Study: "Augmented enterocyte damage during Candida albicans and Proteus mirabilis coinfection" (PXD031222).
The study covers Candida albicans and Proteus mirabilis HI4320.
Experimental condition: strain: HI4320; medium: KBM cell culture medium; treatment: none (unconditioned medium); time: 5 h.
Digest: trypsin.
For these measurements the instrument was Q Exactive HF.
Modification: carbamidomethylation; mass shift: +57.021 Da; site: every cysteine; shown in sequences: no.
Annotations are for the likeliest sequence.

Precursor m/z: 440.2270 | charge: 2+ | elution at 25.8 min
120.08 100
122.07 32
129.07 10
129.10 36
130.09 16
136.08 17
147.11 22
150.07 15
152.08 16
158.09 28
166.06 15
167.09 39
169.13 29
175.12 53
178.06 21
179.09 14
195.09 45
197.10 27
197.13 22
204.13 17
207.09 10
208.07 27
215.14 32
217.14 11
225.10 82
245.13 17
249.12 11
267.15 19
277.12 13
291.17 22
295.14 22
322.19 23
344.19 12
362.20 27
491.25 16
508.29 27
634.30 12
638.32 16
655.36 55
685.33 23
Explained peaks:
ion	m/z
immonium F	120.08
y(1)-NH3	158.09
y(1)	175.12
a(2)	197.10
b(2)-H2O	207.09
b(2)	225.10
y(2)-NH3	245.13
int(FF-CO)	267.15
int(FF)	295.14
y(3)-NH3	344.19
y(4)	508.29
y(5)-NH3	638.32
y(5)	655.36
Call: SHFFVSR
How sure: high
Modified residues: none
Chemical formula: C41H58N12O10
Error: -0.5 ppm
Matched intensity: 45%
Bonds covered: 3 of 6
Taxon: Proteus mirabilis
Termini: one end was not made by the enzyme